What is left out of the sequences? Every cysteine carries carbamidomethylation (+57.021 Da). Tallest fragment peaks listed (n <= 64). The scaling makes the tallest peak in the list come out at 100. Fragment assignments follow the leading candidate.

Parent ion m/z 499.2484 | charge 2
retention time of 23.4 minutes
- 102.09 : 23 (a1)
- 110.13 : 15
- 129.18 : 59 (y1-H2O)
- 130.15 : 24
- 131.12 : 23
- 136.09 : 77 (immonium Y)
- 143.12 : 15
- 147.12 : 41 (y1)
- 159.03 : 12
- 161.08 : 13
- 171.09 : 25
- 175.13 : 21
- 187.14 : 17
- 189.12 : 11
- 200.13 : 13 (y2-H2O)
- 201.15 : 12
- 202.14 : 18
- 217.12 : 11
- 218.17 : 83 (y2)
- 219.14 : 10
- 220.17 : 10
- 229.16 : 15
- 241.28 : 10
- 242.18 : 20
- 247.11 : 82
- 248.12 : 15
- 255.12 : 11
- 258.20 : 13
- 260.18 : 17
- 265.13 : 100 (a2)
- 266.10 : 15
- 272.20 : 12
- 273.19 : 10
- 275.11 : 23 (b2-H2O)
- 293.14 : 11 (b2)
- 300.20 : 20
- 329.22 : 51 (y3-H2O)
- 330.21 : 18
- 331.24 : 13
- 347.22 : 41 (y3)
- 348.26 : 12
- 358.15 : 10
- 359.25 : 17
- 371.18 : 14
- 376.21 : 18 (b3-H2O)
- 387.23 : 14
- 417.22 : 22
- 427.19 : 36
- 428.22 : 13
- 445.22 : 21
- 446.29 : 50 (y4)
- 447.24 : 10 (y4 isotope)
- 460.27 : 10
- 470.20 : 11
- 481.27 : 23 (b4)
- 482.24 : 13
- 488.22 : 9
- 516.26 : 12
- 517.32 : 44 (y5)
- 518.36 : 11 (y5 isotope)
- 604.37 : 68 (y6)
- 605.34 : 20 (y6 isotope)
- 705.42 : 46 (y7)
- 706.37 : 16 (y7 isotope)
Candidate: EYTSAVEAK - firm
Modified residues: none
Formula: C43H68N10O17
Calculated monoisotopic mass: 996.4764 Da
Bond coverage: 7 of 8
Taxon: Trypanosoma brucei
Measured neutral mass: 996.482 Da

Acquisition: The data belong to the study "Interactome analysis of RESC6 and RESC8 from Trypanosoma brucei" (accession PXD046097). Sampled organism(s): Trypanosoma brucei. Experimental condition: strain: procyclic form 29-13; material: mitochondrial extract; extract: streptavidin pulldown of biotinylated proteins; genotype: RESC8-TurboID, RESC14 RNAi. Proteins were digested with trypsin. Instrument: Orbitrap Fusion Lumos (fragmentation by HCD). Expect fragment mass errors of up to 0.5 m/z.